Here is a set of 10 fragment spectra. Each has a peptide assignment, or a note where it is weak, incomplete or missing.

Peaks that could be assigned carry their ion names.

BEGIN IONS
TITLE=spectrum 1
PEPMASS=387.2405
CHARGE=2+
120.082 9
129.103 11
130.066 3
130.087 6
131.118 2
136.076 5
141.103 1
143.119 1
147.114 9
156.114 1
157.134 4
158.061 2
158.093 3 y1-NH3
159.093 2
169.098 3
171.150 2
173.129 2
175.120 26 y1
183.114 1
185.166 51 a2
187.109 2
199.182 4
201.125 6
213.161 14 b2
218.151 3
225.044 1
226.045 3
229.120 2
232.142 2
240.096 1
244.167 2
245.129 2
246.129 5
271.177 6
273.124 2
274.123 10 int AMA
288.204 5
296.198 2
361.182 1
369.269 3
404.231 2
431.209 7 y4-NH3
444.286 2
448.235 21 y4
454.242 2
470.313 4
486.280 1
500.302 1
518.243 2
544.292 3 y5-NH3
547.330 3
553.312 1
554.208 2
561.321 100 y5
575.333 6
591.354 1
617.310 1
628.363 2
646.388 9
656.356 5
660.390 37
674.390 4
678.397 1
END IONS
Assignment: VLIAMAR, 30%; VLLAMAR, 30%

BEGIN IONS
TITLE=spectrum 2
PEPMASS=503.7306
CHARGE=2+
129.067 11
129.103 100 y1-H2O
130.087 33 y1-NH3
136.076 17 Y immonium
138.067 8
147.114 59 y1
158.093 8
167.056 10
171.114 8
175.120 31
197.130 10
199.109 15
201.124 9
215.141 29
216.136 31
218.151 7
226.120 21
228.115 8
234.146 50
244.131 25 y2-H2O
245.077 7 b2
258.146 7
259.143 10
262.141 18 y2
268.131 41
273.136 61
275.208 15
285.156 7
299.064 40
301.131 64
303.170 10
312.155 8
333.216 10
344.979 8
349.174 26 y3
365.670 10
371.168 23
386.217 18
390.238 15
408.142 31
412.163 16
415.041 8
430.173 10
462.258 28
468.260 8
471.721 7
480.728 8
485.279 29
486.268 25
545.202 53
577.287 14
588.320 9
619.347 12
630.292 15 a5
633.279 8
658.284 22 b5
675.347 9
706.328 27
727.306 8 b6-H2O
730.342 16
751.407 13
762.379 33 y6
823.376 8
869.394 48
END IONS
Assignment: DEHLYSDK, 25%; DEHYLSDK, 10%

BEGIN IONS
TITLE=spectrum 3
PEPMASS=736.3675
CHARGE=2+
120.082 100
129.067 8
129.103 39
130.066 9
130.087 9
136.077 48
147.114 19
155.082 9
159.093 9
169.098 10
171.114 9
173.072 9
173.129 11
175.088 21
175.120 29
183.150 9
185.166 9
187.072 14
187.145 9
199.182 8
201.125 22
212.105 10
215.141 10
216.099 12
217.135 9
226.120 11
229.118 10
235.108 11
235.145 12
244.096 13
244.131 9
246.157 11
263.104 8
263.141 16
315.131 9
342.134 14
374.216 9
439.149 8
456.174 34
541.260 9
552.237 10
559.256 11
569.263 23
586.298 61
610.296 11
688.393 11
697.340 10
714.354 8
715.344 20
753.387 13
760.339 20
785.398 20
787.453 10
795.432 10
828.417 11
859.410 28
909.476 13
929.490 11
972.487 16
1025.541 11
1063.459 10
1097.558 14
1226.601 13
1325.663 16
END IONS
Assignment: unknown

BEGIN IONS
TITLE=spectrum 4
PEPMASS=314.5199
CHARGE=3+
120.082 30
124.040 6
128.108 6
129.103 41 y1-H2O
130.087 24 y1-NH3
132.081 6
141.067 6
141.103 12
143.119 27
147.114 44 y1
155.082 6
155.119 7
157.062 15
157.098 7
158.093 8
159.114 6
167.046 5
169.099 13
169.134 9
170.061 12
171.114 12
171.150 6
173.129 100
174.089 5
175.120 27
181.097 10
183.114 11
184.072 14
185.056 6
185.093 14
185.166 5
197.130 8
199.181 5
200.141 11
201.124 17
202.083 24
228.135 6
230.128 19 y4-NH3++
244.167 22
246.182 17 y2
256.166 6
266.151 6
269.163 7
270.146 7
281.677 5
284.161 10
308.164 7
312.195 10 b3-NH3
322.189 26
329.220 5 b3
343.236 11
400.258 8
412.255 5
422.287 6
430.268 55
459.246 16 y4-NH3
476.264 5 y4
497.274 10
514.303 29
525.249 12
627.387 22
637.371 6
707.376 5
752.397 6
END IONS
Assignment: KSLHETVK, 15%; KKNPETPK, 10%

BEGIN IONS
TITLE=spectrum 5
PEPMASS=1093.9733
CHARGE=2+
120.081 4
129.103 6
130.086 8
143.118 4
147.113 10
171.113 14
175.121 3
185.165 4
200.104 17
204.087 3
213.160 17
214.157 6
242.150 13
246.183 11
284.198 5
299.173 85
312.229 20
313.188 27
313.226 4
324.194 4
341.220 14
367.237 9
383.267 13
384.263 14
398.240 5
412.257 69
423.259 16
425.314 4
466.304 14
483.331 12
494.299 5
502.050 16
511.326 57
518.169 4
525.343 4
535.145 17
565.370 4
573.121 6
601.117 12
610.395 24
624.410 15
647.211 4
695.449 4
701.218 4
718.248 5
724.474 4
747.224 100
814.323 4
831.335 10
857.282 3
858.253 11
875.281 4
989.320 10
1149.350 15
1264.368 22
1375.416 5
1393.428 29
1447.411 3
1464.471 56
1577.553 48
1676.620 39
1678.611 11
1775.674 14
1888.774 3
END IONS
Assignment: no peptide assigned

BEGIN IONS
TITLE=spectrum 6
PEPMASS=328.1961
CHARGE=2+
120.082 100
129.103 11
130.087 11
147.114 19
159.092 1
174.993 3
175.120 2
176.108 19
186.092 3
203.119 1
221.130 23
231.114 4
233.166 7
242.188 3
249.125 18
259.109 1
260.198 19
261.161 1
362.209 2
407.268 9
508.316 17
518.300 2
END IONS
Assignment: unidentified

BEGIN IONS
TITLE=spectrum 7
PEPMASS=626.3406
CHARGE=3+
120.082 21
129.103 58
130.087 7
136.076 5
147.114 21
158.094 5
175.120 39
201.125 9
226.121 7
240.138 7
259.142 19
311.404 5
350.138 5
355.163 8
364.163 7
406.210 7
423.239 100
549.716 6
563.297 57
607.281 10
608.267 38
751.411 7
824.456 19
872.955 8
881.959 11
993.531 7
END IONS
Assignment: no reliable match

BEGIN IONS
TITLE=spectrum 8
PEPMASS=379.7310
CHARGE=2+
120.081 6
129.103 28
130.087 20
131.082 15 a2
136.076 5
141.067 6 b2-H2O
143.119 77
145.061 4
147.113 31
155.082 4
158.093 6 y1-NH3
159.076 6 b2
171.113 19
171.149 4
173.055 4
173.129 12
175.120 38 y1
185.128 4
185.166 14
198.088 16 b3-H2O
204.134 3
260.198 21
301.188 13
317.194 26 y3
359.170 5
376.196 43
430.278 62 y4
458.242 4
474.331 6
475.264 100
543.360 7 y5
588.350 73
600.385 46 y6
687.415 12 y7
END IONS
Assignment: ASGILAAR, 98%
PTMs: none; Elemental formula: C32H59N11O10; Mass error: +3.7 ppm; Bonds covered: 6 of 7

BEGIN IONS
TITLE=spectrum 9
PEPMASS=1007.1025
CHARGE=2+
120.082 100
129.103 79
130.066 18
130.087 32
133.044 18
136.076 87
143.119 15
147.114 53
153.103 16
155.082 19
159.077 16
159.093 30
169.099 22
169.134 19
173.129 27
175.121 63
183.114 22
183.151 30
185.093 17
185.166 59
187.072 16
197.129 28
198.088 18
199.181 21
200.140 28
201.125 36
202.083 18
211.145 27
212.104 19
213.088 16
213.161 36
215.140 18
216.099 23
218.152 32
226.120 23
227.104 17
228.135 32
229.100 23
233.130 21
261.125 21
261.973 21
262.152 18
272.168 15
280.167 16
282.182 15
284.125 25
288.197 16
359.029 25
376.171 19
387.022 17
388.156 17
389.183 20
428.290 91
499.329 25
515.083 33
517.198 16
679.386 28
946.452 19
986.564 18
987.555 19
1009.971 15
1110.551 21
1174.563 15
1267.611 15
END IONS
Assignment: unidentified

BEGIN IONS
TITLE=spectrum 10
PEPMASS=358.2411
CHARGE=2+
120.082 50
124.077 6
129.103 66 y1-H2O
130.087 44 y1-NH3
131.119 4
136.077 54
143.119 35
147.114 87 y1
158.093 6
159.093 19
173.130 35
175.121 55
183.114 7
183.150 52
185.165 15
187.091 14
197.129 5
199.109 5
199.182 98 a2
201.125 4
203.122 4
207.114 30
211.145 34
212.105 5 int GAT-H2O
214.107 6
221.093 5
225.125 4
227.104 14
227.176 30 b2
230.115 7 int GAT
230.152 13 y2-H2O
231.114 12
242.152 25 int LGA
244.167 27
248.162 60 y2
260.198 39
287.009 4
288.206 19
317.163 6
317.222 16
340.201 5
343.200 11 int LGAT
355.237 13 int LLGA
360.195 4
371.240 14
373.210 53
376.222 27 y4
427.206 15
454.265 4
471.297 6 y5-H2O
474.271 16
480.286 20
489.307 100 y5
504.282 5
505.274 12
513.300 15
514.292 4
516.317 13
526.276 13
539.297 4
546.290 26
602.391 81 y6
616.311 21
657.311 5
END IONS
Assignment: LLLGATK, 80%

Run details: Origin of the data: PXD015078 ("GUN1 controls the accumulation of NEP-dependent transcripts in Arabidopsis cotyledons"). The biological material was derived from Arabidopsis thaliana. Digestion of the proteins employed trypsin. The mass spectrometer used for acquisition was Q Exactive.